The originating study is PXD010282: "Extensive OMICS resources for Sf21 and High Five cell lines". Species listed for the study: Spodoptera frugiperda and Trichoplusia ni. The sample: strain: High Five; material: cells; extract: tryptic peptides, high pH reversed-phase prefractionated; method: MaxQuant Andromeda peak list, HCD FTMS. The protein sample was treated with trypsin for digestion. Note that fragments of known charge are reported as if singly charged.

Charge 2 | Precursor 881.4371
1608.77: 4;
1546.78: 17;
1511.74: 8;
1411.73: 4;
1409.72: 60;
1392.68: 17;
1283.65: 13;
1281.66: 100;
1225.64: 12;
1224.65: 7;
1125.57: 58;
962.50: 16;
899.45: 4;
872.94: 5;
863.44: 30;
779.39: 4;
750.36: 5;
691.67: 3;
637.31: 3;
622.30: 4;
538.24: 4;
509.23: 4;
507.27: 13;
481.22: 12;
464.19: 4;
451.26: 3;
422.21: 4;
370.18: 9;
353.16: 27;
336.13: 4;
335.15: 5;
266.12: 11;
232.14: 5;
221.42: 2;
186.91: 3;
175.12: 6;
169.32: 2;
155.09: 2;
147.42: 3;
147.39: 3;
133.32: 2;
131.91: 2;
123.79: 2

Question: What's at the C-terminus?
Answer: Arginine, i.e. R.

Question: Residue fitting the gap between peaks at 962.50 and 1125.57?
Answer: The step is 163.07; tyrosine (Y) has residue mass 163.06 and matches it.

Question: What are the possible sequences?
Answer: TNHQGVYVLQDNAFR
How sure: almost certain, 99%

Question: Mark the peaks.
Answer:
175.12 y1
266.12 internal HQ
335.15 b3-H2O
336.13 b3-NH3
353.16 b3
422.21 internal HQGV
464.19 b4-NH3
481.22 b4
507.27 y4
538.24 b5
622.30 y5
637.31 b6
750.36 y6
863.44 y7
872.94 prec-NH3++
899.45 b8
962.50 y8
1125.57 y9
1224.65 y10
1281.66 y11
1392.68 y12-NH3
1409.72 y12
1546.78 y13

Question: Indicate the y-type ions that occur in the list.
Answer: y1, y4, y5, y6, y7, y8, y9, y10, y11, y12 and y13.

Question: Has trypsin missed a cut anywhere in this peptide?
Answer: No.

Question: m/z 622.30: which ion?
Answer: m/z 622.30 is due to y5, that is, the last 5 residues (DNAFR), charge 1+.